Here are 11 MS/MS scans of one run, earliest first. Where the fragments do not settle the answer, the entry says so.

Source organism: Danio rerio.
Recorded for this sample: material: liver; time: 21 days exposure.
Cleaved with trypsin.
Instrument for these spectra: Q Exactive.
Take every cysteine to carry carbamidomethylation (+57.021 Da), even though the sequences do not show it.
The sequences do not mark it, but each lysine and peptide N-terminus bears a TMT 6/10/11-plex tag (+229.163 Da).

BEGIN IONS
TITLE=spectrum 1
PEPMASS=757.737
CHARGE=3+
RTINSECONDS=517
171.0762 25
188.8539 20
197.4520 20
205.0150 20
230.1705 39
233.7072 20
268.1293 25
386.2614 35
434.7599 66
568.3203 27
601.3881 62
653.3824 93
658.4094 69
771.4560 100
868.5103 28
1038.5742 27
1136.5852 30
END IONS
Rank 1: VGPPGPSGNSGPP(ox)GPP(ox)GPAGK
Probability correct: 0.35
Measured neutral mass: 2270.189 Da
Fragment assignments: 171.0762 (int. P(ox)G), 230.1705 (intact tag), 268.1293 (int. GPP(ox)), 386.2614 (b2), 434.7599 (y7^2+), 568.3203 (y10^2+), 601.3881 (y4), 658.4094 (y5), 771.4560 (y6), 868.5103 (y7), 1038.5742 (y9), 1136.5852 (b11)

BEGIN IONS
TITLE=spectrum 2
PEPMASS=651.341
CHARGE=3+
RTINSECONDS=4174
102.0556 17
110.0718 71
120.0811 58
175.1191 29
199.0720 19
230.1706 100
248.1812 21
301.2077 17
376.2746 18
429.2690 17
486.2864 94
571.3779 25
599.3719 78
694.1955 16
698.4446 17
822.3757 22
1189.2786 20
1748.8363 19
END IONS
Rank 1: AQGLVTSELEQFQDR isolated at M+2
Probability correct: 0.99
Protein's organism: Danio rerio | Measured neutral mass: 1951.001 Da (M+2 peak)
Fragment assignments: 102.0556 (immonium E), 120.0811 (immonium F), 175.1191 (y1), 230.1706 (intact tag), 301.2077 (b1), 429.2690 (b2), 486.2864 (b3), 571.3779 (a4), 599.3719 (b4), 698.4446 (b5), 822.3757 (y6)

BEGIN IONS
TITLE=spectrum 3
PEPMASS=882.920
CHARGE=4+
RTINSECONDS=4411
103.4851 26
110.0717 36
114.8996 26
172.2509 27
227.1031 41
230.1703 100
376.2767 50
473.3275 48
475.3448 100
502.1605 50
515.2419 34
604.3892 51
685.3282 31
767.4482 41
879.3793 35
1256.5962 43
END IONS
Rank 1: CASHGWTLNPECDVVTCELTSNYEVK isolated at M+1
Probability correct: 0.85
Protein's organism: Danio rerio | Measured neutral mass: 3527.651 Da (M+1 peak)
Fragment assignments: 110.0717 (immonium H), 227.1031 (int. PE), 230.1703 (intact tag), 376.2767 (y1), 475.3448 (y2), 502.1605 (int. PECD), 515.2419 (b7^2+), 604.3892 (y3), 685.3282 (b4), 767.4482 (y4), 879.3793 (b13^2+), 1256.5962 (b9)

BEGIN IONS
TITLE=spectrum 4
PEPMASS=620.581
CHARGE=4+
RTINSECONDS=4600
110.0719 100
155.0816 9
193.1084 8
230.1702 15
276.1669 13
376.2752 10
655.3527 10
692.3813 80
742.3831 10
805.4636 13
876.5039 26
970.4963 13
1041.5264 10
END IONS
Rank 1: SLFDIAHTPGVAADLSHIETR
Probability correct: 0.90
Protein's organism: Danio rerio | Measured neutral mass: 2478.295 Da
Fragment assignments: 110.0719 (immonium H), 155.0816 (int. PG), 230.1702 (intact tag), 276.1669 (y2), 655.3527 (y5), 692.3813 (b4), 742.3831 (y6), 805.4636 (b5), 876.5039 (b6), 970.4963 (y8), 1041.5264 (y9)

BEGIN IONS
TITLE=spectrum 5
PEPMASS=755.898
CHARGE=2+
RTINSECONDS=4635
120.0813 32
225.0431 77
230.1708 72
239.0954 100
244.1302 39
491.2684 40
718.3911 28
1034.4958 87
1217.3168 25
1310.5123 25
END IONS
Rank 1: SSSLNSNDVFVL
Probability correct: 0.85
Protein's organism: Danio rerio | Measured neutral mass: 1509.781 Da
Fragment assignments: 120.0813 (immonium F), 230.1708 (intact tag), 491.2684 (b3), 718.3911 (b5), 1034.4958 (b8)

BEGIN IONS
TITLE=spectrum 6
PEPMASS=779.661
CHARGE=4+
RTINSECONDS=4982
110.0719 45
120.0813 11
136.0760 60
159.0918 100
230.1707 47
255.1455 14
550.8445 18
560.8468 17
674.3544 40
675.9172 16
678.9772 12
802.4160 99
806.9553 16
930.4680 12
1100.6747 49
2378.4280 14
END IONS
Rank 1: LDSEQWAYNDELAHLGGFKPLPR isolated at M+1
Probability correct: 0.55
Other candidates: LDSEQWAYN(deam)DELAHLGGFKPLPR, 0.05
The 1 Da shift has two readings: isotope or deamidation.
Measured neutral mass: 3114.615 Da (M+1 peak)
Fragment assignments (best match): 110.0719 (immonium H), 120.0813 (immonium F), 136.0760 (immonium Y), 159.0918 (immonium W), 230.1707 (intact tag), 255.1455 (y2-NH3), 550.8445 (y8^2+), 674.3544 (b4), 675.9172 (y10^2+), 802.4160 (b5), 1100.6747 (y8)

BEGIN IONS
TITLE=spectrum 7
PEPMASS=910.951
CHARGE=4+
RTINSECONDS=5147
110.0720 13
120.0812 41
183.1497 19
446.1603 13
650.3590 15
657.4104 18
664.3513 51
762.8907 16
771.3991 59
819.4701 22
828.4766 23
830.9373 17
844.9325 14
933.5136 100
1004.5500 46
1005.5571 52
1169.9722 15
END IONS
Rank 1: SILNNGHSFQVDFVDDDNSSTLAGGPITGIYR isolated at M+2
Probability correct: 0.90
Protein's organism: Danio rerio | Measured neutral mass: 3639.775 Da (M+2 peak)
Fragment assignments: 110.0720 (immonium H), 120.0812 (immonium F), 657.4104 (b4), 664.3513 (b10^2+), 762.8907 (b12-NH3^2+), 771.3991 (b12^2+), 819.4701 (y7), 828.4766 (b6), 844.9325 (b13^2+), 933.5136 (y9), 1004.5500 (y10), 1005.5571 (y10 13C)

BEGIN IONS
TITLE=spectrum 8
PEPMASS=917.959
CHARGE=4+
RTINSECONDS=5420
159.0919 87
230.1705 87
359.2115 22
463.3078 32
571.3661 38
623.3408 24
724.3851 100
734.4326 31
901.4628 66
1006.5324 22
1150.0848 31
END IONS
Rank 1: EVLYSCNEGYKPLTGEWWSSVTCSK isolated at M+1
Probability correct: 0.90
Protein's organism: Danio rerio | Measured neutral mass: 3667.807 Da (M+1 peak)
Fragment assignments: 159.0919 (immonium W), 230.1705 (intact tag), 359.2115 (b1), 463.3078 (y2), 571.3661 (b3), 623.3408 (y3), 724.3851 (y4), 734.4326 (b4), 901.4628 (b11^2+), 1006.5324 (b13^2+), 1150.0848 (b16^2+)

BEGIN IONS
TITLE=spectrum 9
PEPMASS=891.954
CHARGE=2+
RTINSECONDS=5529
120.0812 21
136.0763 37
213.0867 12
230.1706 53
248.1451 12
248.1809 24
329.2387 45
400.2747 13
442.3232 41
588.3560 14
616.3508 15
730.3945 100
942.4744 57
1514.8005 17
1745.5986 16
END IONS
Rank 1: GLSENPDYSNVVFL
Probability correct: 0.90
Protein's organism: Danio rerio | Measured neutral mass: 1781.893 Da
Fragment assignments: 120.0812 (immonium F), 136.0763 (immonium Y), 213.0867 (int. PD), 230.1706 (intact tag), 400.2747 (b2), 588.3560 (a4), 616.3508 (b4), 730.3945 (b5), 942.4744 (b7)

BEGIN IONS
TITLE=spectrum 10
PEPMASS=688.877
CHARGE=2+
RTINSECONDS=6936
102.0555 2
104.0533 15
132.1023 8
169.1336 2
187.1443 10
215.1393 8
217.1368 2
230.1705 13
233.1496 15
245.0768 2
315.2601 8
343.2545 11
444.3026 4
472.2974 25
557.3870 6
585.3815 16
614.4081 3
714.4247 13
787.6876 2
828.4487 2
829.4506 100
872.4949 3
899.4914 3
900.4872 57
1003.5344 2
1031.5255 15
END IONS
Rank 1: IEIEDAMLTL
Probability correct: 0.99
Protein's organism: Danio rerio | Measured neutral mass: 1375.739 Da
Fragment assignments: 102.0555 (immonium E), 104.0533 (immonium M), 132.1023 (y1), 215.1393 (y2-H2O), 230.1705 (intact tag), 233.1496 (y2), 245.0768 (int. ED), 315.2601 (a1), 343.2545 (b1), 444.3026 (a2), 472.2974 (b2), 557.3870 (a3), 585.3815 (b3), 714.4247 (b4), 829.4506 (b5), 872.4949 (a6), 900.4872 (b6), 1003.5344 (a7), 1031.5255 (b7)

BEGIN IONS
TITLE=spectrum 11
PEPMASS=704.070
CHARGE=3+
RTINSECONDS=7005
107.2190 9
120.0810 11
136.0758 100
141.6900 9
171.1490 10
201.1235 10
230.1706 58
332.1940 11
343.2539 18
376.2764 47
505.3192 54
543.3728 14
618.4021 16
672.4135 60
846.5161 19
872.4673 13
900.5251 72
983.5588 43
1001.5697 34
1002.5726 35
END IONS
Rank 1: LVTELDTYVVEIEK isolated at M+1
Probability correct: 0.99
Protein's organism: Danio rerio | Measured neutral mass: 2109.188 Da (M+1 peak)
Fragment assignments: 136.0758 (immonium Y), 201.1235 (int. VT), 230.1706 (intact tag), 343.2539 (b1), 376.2764 (y1), 505.3192 (y2), 543.3728 (b3), 618.4021 (y3), 672.4135 (b4), 846.5161 (y5), 900.5251 (b6), 983.5588 (b7-H2O), 1001.5697 (b7), 1002.5726 (b7 13C)